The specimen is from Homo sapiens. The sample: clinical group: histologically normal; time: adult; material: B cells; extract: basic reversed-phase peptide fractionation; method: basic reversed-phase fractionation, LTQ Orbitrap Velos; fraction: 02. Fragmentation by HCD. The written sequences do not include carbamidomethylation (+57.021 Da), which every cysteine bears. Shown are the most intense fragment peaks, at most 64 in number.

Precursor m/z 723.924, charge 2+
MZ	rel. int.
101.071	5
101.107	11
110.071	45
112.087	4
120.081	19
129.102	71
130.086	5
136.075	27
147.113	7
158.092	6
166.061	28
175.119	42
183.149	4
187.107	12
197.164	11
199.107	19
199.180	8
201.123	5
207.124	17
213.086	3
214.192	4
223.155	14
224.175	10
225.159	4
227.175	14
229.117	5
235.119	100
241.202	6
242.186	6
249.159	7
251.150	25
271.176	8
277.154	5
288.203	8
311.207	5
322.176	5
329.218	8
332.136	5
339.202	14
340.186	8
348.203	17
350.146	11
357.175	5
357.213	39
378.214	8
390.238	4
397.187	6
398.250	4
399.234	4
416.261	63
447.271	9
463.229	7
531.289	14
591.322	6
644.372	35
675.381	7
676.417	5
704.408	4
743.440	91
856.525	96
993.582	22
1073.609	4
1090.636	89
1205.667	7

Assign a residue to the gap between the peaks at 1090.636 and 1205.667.
The gap is 115.031, which matches aspartate (D), residue mass 115.027.

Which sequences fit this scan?
KLDPHLVLDQLR (confident)

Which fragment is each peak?
PH internal (235.119) | y7 (856.525) | y6 (743.440) | y9 (1090.636) | y3 (416.261) | immonium H (110.071) | y1 (175.119) | b3 (357.213) | y5 (644.372) | HL internal (251.150) | y8 (993.582) | PHL internal (348.203) | PH-CO internal (207.124) | HL-CO internal (223.155) | b3-H2O (339.202) | y4 (531.289) | DPH internal (350.146) | a1 (101.107) | b2-H2O (224.175) | PHLV internal (447.271) | y2 (288.203) | b3-NH3 (340.186) | a3 (329.218) | y2-NH3 (271.176) | y10 (1205.667) | LDPH internal (463.229) | PHLVLD internal (675.381) | b5 (591.322) | y1-NH3 (158.092) | b2 (242.186) | immonium Q (101.071) | LD internal (229.117) | a6 (676.417) | LDQ internal (357.175) | LD-CO internal (201.123) | immonium R-NH3 (112.087) | b6 (704.408) | y3-H2O (398.250) | y9-NH3 (1073.609) | b2-NH3 (225.159) | a2 (214.192) | y3-NH3 (399.234) | DP internal (213.086)

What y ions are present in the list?
y1, y2, y3, y4, y5, y6, y7, y8, y9 and y10.

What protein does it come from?
Myosin-10 (MYH10, P35580), residues 689 to 700; the same sequence is also encoded elsewhere (other genes: 1).

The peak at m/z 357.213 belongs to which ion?
At m/z 357.213 the ion is b3, which denotes the first 3 residues (KLD), charge 1+.

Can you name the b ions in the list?
b2, b3, b5 and b6.